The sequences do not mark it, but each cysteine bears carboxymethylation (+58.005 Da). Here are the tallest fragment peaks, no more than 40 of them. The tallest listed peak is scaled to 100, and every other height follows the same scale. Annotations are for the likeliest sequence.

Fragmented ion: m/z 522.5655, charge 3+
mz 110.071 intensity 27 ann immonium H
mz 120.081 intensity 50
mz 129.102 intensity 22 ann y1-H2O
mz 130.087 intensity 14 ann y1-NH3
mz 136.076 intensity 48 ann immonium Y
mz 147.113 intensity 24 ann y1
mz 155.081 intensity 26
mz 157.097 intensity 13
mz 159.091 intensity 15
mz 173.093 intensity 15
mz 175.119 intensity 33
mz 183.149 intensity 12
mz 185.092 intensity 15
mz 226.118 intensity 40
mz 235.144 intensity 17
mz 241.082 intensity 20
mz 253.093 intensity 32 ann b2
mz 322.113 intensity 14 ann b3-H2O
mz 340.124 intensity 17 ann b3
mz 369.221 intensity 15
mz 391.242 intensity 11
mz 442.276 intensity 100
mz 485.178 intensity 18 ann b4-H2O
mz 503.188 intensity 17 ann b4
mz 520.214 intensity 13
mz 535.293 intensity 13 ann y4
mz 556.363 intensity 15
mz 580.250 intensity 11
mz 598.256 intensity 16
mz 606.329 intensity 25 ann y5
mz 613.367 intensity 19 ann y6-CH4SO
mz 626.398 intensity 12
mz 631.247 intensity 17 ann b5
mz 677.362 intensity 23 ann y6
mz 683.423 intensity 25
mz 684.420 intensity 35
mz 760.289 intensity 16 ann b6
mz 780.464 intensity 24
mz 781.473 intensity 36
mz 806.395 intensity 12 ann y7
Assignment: DHSYQEEAAM[+15.9949]QLK (prob. 90%)
Elemental formula: C65H100N18O25S; Matched intensity: 39%; Protein match: Myelin-oligodendrocyte glycoprotein (MOG, Q29ZQ1); Protein positions: 129-141; Protein's organism: Callithrix jacchus; Neutral mass: 1564.675 Da; Stretches of unproven order: D1-H2, M10-L12

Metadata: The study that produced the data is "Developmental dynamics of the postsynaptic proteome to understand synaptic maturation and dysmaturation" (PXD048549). Species in the dataset: Callithrix jacchus and Mus musculus. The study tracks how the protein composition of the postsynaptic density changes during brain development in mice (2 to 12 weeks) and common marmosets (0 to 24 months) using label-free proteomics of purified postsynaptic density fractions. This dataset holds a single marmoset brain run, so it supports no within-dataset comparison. Recorded for this sample: health: normal; time: adult; extract: postsynaptic density fraction. Proteolytic enzyme: trypsin. Spectra were recorded on Q Exactive HF-X using HCD fragmentation.